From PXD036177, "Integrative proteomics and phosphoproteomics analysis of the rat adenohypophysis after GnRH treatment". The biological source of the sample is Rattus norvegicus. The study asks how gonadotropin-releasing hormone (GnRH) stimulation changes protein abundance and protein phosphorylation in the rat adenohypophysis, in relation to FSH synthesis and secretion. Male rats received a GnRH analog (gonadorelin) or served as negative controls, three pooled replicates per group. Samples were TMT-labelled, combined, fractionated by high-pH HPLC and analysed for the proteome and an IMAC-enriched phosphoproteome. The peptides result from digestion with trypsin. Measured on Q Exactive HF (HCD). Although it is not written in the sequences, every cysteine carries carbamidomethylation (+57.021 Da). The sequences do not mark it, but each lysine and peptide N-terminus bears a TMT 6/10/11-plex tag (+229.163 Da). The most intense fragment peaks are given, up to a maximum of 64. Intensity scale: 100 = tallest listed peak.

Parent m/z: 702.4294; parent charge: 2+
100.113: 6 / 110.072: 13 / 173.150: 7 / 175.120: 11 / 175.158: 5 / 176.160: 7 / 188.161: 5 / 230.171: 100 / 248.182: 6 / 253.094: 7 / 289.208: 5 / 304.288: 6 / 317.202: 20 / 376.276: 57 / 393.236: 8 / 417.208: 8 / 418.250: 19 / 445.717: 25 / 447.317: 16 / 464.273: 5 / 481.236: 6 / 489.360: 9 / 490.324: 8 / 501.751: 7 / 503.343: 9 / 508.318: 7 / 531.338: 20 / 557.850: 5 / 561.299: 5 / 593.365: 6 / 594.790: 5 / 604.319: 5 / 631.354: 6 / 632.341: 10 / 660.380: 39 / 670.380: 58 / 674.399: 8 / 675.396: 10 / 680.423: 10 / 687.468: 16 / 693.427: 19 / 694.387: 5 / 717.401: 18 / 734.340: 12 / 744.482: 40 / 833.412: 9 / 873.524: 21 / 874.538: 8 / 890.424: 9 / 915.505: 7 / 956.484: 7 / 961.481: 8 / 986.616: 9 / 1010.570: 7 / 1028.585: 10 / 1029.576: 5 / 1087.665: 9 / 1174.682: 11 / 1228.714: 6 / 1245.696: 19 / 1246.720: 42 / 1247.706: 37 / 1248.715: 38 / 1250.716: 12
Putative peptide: STIEGPTIK
Probability: 0.99
Formula: C57[13C]8H112N12[15N]2O19 | Calculated mass: 1402.8437 Da | Precursor error: +0.4 ppm | Cleavages seen: 7 of 8 | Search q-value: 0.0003
What each peak is: tag ion 230.171 | a1 289.208 | b1 317.202 | y1 376.276 | b2 418.250 | y2 489.360 | a3 503.343 | b3 531.338 | b4 660.380 | y4 687.468 | parent-H2O(2+) 693.427 | b5 717.401 | y5 744.482 | y6 873.524 | b7 915.505 | y7 986.616 | b8-H2O 1010.570 | b8 1028.585 | y8 1087.665